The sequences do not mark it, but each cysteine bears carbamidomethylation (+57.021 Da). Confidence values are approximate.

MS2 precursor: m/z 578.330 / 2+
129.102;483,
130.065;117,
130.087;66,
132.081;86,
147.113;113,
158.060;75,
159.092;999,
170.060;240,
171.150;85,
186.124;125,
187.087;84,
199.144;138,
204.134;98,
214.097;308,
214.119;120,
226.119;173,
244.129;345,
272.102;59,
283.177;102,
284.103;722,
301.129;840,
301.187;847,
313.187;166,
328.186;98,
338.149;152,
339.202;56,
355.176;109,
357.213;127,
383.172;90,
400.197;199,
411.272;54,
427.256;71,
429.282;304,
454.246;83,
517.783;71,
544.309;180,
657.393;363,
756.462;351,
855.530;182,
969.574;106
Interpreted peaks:
129.102 → y1-H2O
130.087 → y1-NH3
147.113 → y1
159.092 → W immonium
171.150 → internal-VV-CO
186.124 → y2-H2O
199.144 → internal-VV
204.134 → y2
214.119 → internal-NV
244.129 → internal-DK
283.177 → y3-H2O
284.103 → b2-NH3
301.129 → b2
301.187 → y3
313.187 → internal-NVV
328.186 → internal-VLD
357.213 → internal-LDK
383.172 → b3-NH3
400.197 → b3
411.272 → y4-H2O
427.256 → internal-VVLD
429.282 → y4
544.309 → y5
657.393 → y6
756.462 → y7
855.530 → y8
969.574 → y9
Plausible peptides:
1) WNVVLDKPGK - 99%
PTMs: none
Chemical formula: C54H86N14O14
Intensity explained: 82%
Measured neutral mass: 1154.645 Da
Residues whose order the peaks leave open: none

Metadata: The sample: run type: standard. The technique used to fragment the peptides was HCD. No biological sample was used; the peptides were synthesised.